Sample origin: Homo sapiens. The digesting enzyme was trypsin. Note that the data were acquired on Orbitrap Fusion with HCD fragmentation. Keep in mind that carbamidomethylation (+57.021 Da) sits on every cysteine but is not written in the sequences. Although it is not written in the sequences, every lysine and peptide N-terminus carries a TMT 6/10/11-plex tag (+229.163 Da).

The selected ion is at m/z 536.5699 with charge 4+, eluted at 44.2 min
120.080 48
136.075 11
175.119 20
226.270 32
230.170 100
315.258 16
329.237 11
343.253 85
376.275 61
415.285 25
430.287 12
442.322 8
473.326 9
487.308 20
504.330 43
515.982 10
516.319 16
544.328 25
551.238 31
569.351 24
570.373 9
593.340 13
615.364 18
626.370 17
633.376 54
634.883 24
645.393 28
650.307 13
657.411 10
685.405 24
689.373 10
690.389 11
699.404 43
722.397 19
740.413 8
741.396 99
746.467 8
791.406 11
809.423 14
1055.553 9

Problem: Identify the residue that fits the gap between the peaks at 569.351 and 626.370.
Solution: With a residue mass of 57.021, glycine (G) matches the gap of 57.019.

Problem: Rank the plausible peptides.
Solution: {"LPEGDLGKEIEQK": "secure, 99%"}

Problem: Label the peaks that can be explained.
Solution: {"y1+": 376.275, "y2+": 504.330, "y3+": 633.376, "y7++": 645.393, "b1+": 343.253, "b3+": 569.351, "b4+": 626.370, "b5+": 741.396, "b8++": 634.883, "b9++": 699.404, "y2-NH3+": 487.308, "y3-H2O+": 615.364, "a1+": 315.258, "internal GK": 415.285, "internal GKE": 544.328, "internal LGKE": 657.411, "whole tag": 230.170}

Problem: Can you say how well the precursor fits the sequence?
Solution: The m/z calculates to 536.5699, so the error is 0.0 ppm.

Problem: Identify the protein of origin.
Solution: Eukaryotic translation initiation factor 5A-1 (EIF5A, P63241), residues 114 to 126 (not unique: other genes encoding it, 1).